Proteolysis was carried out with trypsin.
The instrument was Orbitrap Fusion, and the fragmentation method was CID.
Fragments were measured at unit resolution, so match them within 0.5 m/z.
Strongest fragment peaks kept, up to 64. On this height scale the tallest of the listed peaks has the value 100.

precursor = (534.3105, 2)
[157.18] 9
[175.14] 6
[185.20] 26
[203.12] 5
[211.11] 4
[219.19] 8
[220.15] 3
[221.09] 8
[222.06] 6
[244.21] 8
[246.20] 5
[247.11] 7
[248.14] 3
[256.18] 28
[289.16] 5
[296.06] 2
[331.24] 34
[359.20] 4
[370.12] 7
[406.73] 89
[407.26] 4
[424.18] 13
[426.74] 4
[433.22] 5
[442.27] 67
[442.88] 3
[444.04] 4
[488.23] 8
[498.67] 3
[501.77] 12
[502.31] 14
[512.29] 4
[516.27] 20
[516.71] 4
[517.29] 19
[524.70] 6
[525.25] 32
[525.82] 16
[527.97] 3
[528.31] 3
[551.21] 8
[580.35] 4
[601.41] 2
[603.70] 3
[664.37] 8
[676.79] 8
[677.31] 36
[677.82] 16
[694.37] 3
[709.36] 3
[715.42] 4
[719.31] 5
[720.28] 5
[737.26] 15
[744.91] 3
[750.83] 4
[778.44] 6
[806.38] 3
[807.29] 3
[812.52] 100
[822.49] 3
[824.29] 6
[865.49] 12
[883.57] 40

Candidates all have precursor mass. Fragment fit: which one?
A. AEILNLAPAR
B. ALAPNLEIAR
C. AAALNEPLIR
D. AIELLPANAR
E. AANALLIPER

Option B.

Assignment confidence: 99%
Peak assignments:
m/z 175.14: y1 +R
m/z 246.20: y2 +A
m/z 359.20: y3 +I
m/z 488.23: y4 +E
m/z 601.41: y5 +L
m/z 715.42: y6 +N
m/z 812.52: y7 +P
m/z 406.73: y7^2
m/z 883.57: y8 +A
m/z 442.27: y8^2
m/z 185.20: b2 +AL
m/z 256.18: b3 +A
m/z 580.35: b6 +PNL
m/z 709.36: b7 +E
m/z 822.49: b8 +I
m/z 865.49: y8-H2O
m/z 157.18: a2 or y1-H2O
m/z 525.25: parent-H2O^2